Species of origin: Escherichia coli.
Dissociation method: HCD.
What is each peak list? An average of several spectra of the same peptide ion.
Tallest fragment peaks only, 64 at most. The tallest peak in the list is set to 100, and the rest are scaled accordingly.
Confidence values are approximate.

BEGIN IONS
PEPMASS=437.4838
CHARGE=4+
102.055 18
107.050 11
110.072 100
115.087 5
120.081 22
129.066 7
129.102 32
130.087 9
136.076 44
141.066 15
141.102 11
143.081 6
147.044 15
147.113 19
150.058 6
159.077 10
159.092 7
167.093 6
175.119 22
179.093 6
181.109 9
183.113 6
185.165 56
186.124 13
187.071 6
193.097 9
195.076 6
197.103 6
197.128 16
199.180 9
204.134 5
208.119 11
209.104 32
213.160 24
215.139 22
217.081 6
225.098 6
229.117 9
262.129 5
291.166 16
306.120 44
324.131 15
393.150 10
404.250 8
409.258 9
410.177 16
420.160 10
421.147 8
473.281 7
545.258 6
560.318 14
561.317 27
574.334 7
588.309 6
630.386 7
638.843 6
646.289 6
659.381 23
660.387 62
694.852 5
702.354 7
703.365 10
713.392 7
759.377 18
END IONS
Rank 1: VELENGH[Carbamidomethyl]VVTAHISGK (0.80); or VELENGHVVTAH[Carbamidomethyl]ISGK (0.10); or [Carbamidomethyl]-VELENGHVVTAHISGK (0.05)
Protein: Translation initiation factor IF-1 (infA, P69222)
Matched peaks (top candidate):
- Imm-H, 110.072
- y1-H2O, 129.102
- y1, 147.113
- Imm-E, 102.055
- y3, 291.166
- y2-H2O, 186.124
- y13++, 703.365
- y5+++, 181.109
- y1-NH3, 130.087
- b2, 229.117
- y4, 404.250
- y7, 713.392
- y12++, 638.843
- y2, 204.134
- y13-NH3++, 694.852